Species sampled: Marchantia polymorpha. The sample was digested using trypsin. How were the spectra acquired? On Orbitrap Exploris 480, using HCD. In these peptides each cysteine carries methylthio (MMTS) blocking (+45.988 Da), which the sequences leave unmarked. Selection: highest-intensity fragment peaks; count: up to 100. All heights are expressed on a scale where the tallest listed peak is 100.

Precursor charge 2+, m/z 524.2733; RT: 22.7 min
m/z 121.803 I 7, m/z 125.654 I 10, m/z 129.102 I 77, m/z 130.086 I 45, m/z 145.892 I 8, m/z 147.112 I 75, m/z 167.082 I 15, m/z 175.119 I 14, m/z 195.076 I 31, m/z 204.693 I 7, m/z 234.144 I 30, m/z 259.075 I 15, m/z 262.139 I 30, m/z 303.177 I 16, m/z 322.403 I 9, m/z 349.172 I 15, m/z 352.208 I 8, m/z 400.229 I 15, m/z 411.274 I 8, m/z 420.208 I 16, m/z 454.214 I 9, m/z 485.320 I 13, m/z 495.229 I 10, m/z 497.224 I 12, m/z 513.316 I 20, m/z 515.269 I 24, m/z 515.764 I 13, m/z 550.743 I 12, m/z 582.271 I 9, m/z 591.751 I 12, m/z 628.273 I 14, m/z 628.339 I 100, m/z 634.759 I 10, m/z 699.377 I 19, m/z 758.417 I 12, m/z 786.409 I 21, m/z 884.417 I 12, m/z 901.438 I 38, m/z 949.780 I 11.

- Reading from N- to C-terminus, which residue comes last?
  Lysine (K).

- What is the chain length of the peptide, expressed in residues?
  10 residues.

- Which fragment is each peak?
  129.102  y1-H2O
130.086  y1-NH3
147.112  y1
262.139  y2
349.172  y3
400.229  b4
420.208  y4
485.320  a5
513.316  b5
515.269  prec-H2O++
515.764  prec-NH3++
628.339  b6
699.377  b7
758.417  a8
786.409  b8
884.417  b9-NH3
901.438  b9

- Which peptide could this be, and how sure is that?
  1. RGSVLDASDK (99%)

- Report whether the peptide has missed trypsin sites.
  Missed sites: 1, after R1.

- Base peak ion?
  Identity of m/z 628.339: b6 - the first 6 residues (RGSVLD), charge 1+.

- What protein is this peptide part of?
  Histone-lysine N-methyltransferase ASHH2 (AXG93_1508s1100, A0A176W9Y0), residues 1036 to 1045.